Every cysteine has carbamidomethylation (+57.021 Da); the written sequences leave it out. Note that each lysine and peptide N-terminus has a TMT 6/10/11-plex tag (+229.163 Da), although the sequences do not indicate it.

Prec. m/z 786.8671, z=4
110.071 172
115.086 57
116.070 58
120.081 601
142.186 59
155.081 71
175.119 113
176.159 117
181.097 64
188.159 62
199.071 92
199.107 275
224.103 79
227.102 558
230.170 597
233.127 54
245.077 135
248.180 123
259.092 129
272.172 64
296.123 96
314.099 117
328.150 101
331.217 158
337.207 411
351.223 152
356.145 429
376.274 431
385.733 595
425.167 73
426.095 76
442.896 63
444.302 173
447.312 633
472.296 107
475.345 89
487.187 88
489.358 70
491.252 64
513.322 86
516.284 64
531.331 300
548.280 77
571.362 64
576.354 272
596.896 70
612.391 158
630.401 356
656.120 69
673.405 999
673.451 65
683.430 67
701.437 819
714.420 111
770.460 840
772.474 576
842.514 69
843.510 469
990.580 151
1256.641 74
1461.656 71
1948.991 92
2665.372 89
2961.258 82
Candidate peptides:
1. TLSVAAAFNEDEDS[Phospho]EPEEMPPEAK (confident)
Modified residues: phosphorylation on S14 | Theoretical neutral mass: 3143.4300 Da | Precursor mass error: +3.0 ppm | Explained intensity: 77% | Bonds covered: 14 of 23 | Taxon: Homo sapiens | Precursor neutral mass: 3143.439 Da
Annotated peaks:
110.071 172 n/a
115.086 57 n/a
116.070 58 n/a
120.081 601 imm F
142.186 59 n/a
155.081 71 n/a
175.119 113 n/a
176.159 117 n/a
181.097 64 n/a
188.159 62 n/a
199.071 92 n/a
199.107 275 internal EP-CO
224.103 79 n/a
227.102 558 internal EP
230.170 597 tag ion
233.127 54 n/a
245.077 135 internal ED
248.180 123 n/a
259.092 129 internal EE
272.172 64 n/a
296.123 96 n/a
314.099 117 n/a
328.150 101 n/a
331.217 158 b1+
337.207 411 y4++
351.223 152 n/a
356.145 429 internal EPE
376.274 431 y1+
385.733 595 y5++
425.167 73 n/a
426.095 76 n/a
442.896 63 n/a
444.302 173 b2+
447.312 633 y2+
472.296 107 n/a
475.345 89 n/a
487.187 88 internal PEEM
489.358 70 n/a
491.252 64 n/a
513.322 86 b3-H2O+
516.284 64 n/a
531.331 300 b3+
548.280 77 n/a
571.362 64 n/a
576.354 272 y3+
596.896 70 n/a
612.391 158 b4-H2O+
630.401 356 b4+
656.120 69 n/a
673.405 999 y4+
673.451 65 n/a
683.430 67 b5-H2O+
701.437 819 b5+
714.420 111 n/a
770.460 840 y5+
772.474 576 b6+
842.514 69 n/a
843.510 469 b7+
990.580 151 b8+
1256.641 74 y9+
1461.656 71 n/a
1948.991 92 n/a
2665.372 89 n/a
2961.258 82 n/a

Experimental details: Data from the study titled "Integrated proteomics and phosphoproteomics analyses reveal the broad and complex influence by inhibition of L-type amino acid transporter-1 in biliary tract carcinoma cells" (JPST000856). Origin (species): Homo sapiens. Experimental condition: strain: KKU-213; material: biliary tract cancer cells; extract: IMAC phosphopeptide enrichment. The protease used was trypsin. The peptides were measured on Q Exactive.